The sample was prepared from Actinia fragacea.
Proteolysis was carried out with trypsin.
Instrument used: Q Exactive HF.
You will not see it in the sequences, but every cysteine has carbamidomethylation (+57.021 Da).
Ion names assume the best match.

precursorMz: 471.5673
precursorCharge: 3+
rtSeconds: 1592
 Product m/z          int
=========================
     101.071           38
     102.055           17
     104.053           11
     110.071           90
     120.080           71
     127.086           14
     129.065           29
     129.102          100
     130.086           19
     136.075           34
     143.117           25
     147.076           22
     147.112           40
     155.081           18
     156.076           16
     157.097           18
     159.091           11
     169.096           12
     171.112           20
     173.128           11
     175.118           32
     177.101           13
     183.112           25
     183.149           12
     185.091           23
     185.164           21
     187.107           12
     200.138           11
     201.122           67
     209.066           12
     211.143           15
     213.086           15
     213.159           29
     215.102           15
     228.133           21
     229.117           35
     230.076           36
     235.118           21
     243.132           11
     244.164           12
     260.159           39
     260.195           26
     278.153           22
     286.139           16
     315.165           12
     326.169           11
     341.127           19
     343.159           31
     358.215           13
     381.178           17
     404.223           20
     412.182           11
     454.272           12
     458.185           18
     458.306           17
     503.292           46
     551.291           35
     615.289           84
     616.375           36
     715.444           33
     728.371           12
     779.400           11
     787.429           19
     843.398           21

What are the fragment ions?
101.071 -> a2, 104.053 -> immonium M, 110.071 -> immonium H, 129.065 -> b2, 129.102 -> y1-H2O, 130.086 -> y1-NH3, 147.112 -> y1, 200.138 -> a3, 228.133 -> b3, 230.076 -> DGG internal, 286.139 -> AVD internal, 315.165 -> a4, 326.169 -> DIP internal, 343.159 -> b4, 381.178 -> y3, 551.291 -> y5-CH4SO, 615.289 -> y5, 728.371 -> y6, 779.400 -> y7-CH4SO, 843.398 -> y7

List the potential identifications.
{"GAVDGGLDIPHSM[Oxidation]K": 0.99}

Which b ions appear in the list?
b2, b3 and b4.

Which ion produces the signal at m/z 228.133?
m/z 228.133 represents b3, namely the first 3 residues (GAV), charge 1+.

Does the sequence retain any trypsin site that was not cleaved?
Missed cleavages: none.

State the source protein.
Large ribosomal subunit protein uL18 (LOC116297726, A0A6P8I247, Actinia tenebrosa), residues 165 to 178 (not unique: other genes encoding it, 1).